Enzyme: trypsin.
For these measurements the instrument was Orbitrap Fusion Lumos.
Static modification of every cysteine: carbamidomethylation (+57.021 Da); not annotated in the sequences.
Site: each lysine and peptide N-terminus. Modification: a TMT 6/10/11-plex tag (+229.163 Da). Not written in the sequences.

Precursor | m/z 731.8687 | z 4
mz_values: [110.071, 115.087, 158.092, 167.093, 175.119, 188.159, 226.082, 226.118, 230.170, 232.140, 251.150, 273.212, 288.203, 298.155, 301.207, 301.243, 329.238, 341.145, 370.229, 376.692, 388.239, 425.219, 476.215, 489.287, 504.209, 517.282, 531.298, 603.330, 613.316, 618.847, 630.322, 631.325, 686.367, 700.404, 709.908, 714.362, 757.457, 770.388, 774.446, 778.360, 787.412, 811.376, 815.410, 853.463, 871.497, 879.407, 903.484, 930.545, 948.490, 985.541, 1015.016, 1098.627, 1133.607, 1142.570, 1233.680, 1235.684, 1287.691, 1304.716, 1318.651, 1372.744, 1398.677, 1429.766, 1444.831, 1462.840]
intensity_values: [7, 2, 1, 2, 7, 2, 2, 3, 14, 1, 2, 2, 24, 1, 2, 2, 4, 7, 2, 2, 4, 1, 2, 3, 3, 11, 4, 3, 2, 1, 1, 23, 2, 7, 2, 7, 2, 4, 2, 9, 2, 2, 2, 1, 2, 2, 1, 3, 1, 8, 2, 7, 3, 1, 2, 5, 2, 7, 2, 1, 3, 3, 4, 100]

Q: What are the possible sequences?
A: ASENM(ox)TPQDYIGHHLNNLQLDLR
Confidence: confident
Alternative assignments: -

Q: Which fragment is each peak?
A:
* 175.119 = y1
* 288.203 = y2
* 757.457 = y6
* 871.497 = y7
* 985.541 = y8
* 1098.627 = y9
* 1235.684 = y10
* 1372.744 = y11
* 1429.766 = y12
* 853.463 = y14^2
* 301.207 = b1
* 388.239 = b2
* 517.282 = b3
* 631.325 = b4
* 778.360 = b5
* 879.407 = b6
* 158.092 = y1-17
* 1015.016 = y17-17^2
* 370.229 = b2-18
* 613.316 = b4-18
* 714.362 = b5-64
* 815.410 = b6-64
* 273.212 = a1
* 489.287 = a3
* 603.330 = a4
* 341.145 = internal PQD
* 504.209 = internal PQDY
* 110.071 = H immonium
* 230.170 = tag ion

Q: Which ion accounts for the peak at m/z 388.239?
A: The ion b2 accounts for m/z 388.239: the first 2 residues (AS), charge 1+.

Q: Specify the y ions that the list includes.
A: y1, y2, y6, y7, y8, y9, y10, y11, y12 and y14.

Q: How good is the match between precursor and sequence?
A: Error in ppm: +0.3 (calculated m/z 731.8685).

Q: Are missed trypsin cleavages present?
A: None were missed.